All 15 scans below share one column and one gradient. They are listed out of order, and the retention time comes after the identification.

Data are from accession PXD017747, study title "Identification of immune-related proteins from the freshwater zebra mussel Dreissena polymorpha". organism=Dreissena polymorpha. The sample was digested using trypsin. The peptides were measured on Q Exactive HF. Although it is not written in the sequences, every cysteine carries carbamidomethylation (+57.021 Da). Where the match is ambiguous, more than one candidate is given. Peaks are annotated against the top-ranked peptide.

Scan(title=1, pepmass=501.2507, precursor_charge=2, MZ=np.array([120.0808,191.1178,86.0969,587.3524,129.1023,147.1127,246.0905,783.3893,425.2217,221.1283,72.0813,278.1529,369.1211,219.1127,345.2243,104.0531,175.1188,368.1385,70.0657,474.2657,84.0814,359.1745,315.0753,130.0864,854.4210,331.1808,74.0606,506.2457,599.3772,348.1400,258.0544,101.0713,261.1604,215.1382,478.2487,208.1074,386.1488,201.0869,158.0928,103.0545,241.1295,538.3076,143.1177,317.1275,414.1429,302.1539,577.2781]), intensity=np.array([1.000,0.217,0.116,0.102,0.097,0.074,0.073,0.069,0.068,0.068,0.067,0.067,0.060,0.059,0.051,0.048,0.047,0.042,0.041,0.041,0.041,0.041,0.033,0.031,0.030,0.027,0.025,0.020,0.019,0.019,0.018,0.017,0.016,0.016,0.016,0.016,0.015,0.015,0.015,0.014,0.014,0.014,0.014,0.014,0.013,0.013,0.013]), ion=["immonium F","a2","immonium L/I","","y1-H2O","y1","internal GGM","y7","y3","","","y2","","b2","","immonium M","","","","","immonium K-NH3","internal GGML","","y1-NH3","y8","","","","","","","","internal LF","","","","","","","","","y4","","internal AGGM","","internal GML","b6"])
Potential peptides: {"FAGGMLFMK": "confident"}
RT (min): 67.8

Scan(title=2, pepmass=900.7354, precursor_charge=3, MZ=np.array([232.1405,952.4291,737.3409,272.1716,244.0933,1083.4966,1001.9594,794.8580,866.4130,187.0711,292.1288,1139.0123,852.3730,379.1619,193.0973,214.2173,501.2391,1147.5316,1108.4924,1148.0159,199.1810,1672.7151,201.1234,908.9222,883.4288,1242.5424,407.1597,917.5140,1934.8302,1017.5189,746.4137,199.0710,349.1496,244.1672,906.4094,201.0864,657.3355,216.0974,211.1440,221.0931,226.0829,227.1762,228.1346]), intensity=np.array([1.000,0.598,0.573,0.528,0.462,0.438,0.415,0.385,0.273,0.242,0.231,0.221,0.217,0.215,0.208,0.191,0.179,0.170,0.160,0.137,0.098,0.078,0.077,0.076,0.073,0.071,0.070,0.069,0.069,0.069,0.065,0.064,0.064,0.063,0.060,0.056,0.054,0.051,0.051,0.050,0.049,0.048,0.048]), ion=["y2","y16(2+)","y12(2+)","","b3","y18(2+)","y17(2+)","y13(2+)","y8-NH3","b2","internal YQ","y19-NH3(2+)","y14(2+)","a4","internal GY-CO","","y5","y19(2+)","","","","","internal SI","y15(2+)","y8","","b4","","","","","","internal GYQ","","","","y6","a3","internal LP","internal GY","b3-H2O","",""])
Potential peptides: {"DAGYQYVSIDDCWMLPERGPDGR": "confident"}
RT (min): 76.6

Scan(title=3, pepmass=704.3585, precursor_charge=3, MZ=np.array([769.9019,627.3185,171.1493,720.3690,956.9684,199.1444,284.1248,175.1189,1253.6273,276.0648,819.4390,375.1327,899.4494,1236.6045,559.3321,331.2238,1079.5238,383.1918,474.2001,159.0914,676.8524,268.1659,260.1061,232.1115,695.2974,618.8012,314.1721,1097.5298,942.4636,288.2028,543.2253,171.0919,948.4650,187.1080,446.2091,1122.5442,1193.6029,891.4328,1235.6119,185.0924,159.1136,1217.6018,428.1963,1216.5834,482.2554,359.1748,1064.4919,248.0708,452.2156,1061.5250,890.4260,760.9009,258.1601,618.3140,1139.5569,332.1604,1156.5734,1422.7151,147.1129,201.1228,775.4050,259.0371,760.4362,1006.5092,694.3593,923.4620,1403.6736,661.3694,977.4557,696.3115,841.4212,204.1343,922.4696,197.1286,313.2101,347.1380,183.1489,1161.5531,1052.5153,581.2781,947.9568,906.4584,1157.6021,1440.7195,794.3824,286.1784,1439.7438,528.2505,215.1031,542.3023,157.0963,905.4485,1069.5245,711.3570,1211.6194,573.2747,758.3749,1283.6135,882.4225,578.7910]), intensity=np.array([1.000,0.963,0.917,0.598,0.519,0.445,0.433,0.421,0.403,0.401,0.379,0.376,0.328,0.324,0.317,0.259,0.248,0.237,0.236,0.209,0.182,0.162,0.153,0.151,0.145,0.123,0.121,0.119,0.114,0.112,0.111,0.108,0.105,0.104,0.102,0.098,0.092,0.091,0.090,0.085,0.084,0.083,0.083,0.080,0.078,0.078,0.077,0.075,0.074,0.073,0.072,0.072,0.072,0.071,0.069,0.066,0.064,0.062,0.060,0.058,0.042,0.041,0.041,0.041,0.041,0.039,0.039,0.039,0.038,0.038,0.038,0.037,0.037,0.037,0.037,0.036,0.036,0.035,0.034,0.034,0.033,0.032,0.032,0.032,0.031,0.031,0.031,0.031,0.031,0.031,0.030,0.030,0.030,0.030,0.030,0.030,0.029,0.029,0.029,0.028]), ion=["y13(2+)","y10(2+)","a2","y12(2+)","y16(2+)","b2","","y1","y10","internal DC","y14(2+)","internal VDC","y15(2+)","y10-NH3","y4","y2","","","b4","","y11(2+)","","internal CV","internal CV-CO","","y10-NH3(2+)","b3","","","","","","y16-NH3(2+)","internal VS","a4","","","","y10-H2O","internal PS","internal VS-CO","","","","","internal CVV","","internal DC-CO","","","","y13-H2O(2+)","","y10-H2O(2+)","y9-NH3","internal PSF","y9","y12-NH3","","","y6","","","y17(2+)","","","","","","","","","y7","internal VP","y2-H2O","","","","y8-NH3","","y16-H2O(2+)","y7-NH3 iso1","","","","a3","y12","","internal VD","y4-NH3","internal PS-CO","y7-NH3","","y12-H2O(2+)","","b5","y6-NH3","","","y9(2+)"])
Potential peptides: {"VVDCVVSVPSFFTDVERR": "confident"}
RT (min): 75.9

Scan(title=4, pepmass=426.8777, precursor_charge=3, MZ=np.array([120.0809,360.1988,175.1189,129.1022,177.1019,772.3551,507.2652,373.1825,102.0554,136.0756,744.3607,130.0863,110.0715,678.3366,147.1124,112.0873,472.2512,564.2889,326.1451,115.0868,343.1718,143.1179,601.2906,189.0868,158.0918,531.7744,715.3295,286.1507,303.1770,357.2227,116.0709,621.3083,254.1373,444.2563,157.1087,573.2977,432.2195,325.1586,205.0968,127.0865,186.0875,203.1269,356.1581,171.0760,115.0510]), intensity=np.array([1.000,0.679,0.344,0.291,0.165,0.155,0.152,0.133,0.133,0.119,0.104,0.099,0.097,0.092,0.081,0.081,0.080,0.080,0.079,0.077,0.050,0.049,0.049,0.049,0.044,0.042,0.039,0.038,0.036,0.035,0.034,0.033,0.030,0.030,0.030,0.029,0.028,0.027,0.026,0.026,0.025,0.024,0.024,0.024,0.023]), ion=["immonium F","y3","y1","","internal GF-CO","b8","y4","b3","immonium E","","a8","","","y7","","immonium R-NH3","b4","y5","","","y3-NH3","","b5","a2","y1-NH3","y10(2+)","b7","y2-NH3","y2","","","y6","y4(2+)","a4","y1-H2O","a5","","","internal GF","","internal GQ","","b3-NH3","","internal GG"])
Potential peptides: {"SERVEGGGFGQR": "confident"}
RT (min): 19.5

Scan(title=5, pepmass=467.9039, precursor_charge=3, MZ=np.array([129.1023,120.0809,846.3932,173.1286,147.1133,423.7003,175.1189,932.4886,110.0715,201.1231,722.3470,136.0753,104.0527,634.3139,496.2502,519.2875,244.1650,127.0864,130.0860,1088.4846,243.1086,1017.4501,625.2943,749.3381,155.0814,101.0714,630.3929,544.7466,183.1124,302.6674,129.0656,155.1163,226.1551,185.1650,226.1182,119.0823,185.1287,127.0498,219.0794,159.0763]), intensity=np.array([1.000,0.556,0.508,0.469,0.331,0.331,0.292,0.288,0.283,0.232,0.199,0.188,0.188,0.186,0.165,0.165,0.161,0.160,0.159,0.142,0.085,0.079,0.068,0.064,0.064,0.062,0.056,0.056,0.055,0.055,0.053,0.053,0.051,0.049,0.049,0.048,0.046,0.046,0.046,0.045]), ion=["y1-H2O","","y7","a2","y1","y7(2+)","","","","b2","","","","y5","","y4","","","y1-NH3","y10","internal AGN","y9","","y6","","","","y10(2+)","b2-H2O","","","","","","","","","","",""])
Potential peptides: {"LSIAGNPDDERSK": "confident"}
RT (min): 26.5

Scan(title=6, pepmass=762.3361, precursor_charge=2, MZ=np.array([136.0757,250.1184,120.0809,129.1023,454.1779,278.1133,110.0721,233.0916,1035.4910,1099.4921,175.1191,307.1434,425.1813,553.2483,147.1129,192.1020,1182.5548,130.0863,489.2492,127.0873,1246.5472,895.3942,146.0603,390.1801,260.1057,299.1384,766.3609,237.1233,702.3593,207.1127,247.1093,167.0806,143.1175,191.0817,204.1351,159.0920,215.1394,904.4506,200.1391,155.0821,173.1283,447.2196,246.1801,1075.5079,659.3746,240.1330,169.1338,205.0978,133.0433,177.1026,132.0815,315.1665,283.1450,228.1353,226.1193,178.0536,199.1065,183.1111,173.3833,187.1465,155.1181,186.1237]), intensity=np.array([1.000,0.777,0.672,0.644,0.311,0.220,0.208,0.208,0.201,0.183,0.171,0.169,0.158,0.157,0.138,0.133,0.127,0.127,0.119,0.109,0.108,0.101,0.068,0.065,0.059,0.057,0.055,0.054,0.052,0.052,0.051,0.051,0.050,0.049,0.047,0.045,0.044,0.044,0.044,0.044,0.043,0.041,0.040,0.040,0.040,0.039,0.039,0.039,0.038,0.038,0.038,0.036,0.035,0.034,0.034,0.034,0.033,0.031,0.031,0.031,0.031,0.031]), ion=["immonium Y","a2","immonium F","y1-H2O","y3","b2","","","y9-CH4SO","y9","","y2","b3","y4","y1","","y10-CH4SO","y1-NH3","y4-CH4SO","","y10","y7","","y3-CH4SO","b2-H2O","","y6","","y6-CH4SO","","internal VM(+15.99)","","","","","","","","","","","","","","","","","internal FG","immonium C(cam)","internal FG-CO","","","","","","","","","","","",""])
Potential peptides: {"NYFGFENVVM(+15.99)CK": "confident"}
RT (min): 67.2

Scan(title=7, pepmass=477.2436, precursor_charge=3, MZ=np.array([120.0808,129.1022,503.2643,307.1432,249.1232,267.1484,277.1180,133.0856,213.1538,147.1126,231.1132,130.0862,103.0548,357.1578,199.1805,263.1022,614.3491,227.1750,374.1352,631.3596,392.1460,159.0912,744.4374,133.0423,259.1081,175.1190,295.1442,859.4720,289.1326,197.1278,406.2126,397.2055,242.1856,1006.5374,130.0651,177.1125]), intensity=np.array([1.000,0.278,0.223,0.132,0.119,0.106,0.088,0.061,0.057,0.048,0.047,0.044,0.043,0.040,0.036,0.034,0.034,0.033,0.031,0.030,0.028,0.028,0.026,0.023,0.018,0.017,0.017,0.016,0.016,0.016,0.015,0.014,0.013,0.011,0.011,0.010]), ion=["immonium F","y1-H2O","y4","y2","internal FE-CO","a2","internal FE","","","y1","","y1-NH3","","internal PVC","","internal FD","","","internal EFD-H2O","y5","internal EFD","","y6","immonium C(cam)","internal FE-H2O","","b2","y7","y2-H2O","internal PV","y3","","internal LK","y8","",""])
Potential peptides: {"FFEFDLKPVCK": "confident"}
RT (min): 65.9

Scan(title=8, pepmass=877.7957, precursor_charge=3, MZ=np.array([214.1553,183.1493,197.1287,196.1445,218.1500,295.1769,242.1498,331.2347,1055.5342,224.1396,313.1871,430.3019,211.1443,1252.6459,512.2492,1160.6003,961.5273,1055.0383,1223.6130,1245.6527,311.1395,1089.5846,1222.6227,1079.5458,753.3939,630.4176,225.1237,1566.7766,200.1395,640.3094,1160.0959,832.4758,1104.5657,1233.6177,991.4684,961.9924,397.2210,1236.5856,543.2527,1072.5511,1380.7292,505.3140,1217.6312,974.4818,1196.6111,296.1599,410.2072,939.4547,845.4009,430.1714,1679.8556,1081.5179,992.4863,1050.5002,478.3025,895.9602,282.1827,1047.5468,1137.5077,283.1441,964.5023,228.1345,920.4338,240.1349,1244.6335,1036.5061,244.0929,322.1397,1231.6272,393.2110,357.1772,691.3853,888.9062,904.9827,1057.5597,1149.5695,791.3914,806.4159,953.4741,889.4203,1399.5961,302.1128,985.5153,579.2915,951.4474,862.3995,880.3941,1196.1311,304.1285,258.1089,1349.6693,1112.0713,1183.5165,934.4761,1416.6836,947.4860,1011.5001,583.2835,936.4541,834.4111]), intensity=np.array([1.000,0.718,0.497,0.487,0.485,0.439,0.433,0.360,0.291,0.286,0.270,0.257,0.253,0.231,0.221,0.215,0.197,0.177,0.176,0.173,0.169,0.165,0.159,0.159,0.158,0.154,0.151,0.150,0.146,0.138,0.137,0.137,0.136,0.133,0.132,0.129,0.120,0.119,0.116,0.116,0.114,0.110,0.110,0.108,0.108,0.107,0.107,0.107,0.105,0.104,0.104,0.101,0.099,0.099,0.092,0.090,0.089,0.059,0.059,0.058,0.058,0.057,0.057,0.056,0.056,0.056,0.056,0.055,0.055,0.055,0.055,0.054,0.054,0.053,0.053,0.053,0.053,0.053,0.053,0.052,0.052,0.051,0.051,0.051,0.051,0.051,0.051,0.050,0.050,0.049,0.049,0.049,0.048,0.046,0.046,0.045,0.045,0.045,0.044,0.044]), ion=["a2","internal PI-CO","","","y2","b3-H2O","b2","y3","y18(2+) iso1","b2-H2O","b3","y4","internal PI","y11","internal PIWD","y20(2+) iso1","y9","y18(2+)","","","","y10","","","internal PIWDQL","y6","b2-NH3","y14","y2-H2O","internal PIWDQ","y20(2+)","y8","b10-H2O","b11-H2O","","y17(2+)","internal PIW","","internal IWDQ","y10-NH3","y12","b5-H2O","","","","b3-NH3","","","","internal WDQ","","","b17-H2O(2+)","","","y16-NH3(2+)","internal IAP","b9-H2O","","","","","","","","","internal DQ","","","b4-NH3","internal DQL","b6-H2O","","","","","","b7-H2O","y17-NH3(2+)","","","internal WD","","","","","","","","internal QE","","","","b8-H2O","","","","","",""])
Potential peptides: {"QIAPIWDQLGEKYQESDSIVIAK": "confident"}
RT (min): 76.0

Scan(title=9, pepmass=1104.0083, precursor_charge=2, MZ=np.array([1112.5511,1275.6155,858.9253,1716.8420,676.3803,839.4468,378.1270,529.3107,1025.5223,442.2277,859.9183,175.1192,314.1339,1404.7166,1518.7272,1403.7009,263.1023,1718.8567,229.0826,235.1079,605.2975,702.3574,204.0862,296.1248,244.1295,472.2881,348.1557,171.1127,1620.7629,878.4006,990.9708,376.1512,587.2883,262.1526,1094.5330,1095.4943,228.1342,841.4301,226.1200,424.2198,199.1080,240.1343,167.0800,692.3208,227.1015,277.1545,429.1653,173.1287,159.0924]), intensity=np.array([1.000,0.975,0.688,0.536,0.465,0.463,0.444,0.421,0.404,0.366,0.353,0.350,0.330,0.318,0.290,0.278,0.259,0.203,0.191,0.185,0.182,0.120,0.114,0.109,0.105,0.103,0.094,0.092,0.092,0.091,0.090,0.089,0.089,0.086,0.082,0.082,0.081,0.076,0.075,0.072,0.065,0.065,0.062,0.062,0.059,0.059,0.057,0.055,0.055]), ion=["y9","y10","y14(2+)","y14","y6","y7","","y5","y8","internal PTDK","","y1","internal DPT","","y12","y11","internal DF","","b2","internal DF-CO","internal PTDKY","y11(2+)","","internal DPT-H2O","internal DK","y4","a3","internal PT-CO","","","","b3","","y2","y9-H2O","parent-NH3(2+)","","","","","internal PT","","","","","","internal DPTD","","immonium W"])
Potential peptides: {"(+42.01)-ADFDPTDKYSWYFGPLSR": "confident"}
RT (min): 84.7

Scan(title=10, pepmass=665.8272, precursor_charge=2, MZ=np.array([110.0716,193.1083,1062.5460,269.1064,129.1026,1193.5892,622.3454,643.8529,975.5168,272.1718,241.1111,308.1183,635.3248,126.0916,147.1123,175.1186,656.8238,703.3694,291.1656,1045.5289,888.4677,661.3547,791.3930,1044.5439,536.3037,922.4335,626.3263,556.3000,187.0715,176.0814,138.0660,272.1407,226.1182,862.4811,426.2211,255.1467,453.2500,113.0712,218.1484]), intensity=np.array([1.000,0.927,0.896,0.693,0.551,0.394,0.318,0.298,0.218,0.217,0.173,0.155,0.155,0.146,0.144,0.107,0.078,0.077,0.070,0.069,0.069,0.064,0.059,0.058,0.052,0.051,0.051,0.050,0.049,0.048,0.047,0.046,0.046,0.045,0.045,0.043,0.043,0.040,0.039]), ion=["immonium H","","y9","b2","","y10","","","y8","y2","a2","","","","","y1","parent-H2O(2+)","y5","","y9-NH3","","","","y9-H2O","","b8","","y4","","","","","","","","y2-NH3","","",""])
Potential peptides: {"HMSSGKFFHPR": "confident"}
RT (min): 19.2

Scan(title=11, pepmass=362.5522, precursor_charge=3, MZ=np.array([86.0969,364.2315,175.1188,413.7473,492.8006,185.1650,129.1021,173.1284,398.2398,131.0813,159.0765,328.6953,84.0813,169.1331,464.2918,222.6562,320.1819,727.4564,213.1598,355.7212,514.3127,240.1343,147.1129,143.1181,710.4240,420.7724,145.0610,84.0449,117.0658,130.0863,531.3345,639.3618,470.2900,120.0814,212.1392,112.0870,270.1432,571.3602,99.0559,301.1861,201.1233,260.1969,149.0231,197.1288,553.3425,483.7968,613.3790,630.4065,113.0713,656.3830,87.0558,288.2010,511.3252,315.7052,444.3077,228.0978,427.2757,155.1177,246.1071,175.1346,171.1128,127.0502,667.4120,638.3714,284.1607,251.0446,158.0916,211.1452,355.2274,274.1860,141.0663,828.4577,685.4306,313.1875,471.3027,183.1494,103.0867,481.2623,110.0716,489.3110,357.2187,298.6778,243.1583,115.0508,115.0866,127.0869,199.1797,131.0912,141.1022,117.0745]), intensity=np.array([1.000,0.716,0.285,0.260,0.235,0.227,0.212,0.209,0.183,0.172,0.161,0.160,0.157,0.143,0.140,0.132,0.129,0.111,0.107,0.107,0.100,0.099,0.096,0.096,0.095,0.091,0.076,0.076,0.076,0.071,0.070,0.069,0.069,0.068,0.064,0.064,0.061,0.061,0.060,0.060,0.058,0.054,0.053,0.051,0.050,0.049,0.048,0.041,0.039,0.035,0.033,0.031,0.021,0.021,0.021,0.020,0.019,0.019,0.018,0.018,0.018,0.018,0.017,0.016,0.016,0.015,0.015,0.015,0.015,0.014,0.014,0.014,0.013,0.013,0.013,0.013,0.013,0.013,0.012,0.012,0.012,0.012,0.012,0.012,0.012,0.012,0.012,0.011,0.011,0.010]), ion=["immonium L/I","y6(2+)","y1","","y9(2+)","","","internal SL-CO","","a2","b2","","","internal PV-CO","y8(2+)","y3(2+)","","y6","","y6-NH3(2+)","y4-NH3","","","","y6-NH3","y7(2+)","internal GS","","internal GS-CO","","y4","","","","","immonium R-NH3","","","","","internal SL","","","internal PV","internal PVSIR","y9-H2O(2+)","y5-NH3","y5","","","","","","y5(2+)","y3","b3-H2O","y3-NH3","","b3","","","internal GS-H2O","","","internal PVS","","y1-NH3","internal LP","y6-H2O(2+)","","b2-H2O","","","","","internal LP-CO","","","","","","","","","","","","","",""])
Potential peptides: {"TGSLPVSIRR": "confident"}
RT (min): 33.3

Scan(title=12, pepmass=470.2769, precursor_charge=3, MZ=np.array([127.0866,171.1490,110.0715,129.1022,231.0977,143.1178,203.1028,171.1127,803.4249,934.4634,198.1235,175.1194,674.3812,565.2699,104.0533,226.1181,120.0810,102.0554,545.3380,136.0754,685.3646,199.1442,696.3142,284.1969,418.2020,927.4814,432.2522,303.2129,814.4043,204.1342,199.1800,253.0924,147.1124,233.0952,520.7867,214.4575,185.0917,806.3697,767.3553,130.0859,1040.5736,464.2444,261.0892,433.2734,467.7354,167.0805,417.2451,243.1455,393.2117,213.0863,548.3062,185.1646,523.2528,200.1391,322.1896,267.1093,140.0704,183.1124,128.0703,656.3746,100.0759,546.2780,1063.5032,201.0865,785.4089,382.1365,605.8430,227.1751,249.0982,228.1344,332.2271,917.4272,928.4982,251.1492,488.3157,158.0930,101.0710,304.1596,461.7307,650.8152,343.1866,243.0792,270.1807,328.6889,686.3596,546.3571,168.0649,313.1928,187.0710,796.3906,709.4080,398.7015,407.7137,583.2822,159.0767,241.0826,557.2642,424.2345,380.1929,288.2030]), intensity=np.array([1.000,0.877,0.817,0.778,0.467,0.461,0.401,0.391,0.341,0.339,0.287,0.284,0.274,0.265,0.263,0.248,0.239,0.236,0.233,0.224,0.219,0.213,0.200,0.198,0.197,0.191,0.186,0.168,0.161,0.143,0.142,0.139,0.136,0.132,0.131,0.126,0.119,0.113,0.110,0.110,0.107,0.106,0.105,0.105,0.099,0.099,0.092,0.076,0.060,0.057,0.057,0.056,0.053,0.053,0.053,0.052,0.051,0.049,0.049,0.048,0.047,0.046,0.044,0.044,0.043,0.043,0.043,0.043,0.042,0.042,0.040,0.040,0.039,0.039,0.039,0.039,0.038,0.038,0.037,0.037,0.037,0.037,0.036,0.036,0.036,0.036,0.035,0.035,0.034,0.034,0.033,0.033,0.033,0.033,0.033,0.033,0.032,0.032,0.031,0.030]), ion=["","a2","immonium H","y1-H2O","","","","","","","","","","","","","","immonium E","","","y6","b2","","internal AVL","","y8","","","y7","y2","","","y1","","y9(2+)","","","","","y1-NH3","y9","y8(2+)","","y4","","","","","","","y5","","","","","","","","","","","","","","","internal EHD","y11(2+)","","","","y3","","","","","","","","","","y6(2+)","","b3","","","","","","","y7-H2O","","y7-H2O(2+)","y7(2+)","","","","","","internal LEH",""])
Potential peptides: {"VVAVLLEHDTKGK": "confident"}
RT (min): 31.8

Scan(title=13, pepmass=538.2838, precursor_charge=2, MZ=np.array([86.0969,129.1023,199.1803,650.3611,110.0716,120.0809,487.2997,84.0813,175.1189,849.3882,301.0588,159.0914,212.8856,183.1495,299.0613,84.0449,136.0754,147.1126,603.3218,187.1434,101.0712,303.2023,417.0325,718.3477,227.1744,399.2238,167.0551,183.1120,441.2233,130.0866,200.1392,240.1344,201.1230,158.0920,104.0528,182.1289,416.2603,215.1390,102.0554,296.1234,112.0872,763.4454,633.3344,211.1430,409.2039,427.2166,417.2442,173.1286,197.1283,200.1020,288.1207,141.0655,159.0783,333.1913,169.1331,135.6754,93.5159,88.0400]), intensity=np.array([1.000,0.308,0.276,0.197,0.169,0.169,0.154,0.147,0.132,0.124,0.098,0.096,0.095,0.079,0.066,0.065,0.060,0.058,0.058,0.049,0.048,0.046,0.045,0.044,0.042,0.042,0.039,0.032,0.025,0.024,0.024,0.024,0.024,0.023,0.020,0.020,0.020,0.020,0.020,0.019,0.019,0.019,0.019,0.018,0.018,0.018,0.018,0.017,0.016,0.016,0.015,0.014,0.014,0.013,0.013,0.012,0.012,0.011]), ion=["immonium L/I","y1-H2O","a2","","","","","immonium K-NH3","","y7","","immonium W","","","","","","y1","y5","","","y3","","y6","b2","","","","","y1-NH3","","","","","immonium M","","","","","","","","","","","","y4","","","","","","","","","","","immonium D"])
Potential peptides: {"LIMDWNGVK": "confident"}
RT (min): 63.0

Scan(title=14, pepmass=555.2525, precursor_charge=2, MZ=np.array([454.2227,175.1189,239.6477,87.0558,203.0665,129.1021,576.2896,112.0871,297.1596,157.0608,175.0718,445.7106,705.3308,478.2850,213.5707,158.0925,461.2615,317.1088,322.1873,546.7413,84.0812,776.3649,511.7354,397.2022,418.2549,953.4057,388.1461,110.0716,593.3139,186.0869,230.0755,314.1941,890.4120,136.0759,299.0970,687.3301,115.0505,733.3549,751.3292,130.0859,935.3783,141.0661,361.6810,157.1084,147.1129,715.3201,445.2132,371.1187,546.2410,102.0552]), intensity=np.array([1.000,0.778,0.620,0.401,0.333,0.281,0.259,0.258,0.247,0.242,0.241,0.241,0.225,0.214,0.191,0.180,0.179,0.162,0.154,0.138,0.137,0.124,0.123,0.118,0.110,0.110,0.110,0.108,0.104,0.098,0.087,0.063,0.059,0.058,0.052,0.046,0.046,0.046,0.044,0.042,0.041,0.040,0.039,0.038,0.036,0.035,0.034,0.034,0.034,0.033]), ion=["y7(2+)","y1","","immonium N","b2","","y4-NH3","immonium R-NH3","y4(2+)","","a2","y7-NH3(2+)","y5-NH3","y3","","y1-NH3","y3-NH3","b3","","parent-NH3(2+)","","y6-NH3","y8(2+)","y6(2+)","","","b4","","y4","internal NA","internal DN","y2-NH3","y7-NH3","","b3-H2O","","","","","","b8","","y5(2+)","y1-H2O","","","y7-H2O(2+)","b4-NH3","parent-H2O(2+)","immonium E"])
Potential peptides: {"SDNAEDFRR": "confident"}
RT (min): 17.1

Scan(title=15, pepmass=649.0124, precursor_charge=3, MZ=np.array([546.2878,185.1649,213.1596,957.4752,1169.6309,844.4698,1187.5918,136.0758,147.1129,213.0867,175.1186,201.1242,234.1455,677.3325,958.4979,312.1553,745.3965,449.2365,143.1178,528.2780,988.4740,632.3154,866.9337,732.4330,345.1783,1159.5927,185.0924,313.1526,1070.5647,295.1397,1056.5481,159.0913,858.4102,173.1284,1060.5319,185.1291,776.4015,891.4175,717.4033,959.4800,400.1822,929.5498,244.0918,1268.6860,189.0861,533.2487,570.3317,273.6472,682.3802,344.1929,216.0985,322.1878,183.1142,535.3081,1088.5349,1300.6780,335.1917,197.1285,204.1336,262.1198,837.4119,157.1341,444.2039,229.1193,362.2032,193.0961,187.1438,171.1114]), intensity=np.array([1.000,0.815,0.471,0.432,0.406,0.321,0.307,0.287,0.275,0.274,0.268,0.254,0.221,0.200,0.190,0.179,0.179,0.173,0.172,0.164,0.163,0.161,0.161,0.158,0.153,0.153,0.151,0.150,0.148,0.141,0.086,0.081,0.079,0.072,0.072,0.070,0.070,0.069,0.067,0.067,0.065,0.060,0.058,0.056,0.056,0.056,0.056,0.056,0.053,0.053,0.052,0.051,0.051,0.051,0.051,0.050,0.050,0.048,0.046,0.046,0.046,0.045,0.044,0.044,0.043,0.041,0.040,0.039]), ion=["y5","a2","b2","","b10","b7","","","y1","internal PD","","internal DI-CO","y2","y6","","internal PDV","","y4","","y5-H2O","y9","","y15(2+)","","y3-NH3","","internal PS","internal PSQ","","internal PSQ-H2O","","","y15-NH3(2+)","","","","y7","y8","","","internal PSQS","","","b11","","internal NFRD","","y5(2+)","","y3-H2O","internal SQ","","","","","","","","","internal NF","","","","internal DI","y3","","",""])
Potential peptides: {"VLVNFRDIPDVMPSQSK": "confident"}
RT (min): 69.2